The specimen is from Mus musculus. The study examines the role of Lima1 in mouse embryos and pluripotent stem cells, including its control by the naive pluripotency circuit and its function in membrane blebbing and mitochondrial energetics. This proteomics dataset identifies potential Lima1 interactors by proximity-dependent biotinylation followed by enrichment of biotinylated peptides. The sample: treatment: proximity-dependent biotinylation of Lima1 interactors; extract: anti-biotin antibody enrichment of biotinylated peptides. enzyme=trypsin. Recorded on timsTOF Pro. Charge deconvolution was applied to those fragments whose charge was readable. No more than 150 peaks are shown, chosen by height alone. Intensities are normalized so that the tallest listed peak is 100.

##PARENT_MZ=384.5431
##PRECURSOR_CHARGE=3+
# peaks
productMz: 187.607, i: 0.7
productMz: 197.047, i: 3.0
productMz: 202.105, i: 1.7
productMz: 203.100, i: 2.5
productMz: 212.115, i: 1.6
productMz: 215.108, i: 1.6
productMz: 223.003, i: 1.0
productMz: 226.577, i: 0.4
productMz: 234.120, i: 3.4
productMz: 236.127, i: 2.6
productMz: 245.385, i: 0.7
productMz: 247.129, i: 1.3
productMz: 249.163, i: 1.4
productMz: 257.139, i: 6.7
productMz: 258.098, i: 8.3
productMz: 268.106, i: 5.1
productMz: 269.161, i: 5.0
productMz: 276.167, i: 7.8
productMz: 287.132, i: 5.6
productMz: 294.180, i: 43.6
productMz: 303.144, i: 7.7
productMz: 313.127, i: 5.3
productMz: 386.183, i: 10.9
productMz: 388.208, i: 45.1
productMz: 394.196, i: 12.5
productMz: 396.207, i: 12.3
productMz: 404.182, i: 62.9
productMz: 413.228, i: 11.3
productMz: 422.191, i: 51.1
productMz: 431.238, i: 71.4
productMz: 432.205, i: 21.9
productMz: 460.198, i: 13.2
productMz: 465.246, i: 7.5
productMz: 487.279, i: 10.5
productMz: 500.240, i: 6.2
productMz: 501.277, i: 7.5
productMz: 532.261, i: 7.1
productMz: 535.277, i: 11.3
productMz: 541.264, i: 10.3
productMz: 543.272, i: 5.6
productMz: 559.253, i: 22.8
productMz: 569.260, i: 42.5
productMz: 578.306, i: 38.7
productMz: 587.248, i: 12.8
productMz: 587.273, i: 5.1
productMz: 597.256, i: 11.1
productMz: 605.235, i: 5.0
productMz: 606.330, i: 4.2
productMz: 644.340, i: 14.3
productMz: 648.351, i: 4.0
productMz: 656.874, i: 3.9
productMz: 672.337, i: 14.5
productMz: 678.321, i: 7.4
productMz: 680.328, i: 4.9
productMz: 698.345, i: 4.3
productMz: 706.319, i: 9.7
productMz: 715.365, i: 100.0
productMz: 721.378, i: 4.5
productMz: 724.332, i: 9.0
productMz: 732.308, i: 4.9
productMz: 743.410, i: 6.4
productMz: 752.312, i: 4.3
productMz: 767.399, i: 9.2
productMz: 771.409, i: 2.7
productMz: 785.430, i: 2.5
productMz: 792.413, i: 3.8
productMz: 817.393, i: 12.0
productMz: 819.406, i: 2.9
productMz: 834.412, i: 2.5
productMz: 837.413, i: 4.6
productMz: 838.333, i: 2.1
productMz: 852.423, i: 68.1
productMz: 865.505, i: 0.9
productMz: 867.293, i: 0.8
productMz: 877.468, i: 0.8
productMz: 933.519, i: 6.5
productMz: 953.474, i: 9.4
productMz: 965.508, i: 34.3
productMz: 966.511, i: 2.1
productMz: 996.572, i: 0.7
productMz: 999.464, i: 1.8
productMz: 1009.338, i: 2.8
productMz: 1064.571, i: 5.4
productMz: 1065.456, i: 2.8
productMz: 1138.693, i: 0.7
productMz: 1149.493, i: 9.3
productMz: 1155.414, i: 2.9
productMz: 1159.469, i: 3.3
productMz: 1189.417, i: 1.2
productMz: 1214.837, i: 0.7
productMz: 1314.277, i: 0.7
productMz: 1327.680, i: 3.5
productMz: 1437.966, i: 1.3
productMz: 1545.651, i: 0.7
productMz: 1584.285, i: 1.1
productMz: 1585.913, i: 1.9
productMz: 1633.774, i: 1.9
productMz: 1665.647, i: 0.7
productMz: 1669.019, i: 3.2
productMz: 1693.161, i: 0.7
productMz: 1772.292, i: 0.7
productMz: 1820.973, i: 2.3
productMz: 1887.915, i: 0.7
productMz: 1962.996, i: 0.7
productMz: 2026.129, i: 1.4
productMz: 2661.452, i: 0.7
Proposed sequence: SVLHHFHFK, confident
PTMs: none; Molecular formula: C56H78N16O11; Calculated monoisotopic mass: 1150.6036 Da; Mass error: +3.4 ppm; Cleavages seen: 7 of 8; Source protein: Periodic tryptophan protein 2 homolog (Pwp2, Q8BU03); Species: Mus musculus
Annotated peaks:
276.167	y2-H2O
294.180	y2
388.208	LHH internal
413.228	y3-H2O
422.191	HHF internal
431.238	y3
432.205	FHF internal
487.279	VLHH internal
535.277	LHHF internal
559.253	HHFH internal
569.260	HFHF internal
578.306	y4
698.345	y5-NH3
715.365	y5
721.378	b6
852.423	y6
965.508	y7
966.511	y7 M+1
1064.571	y8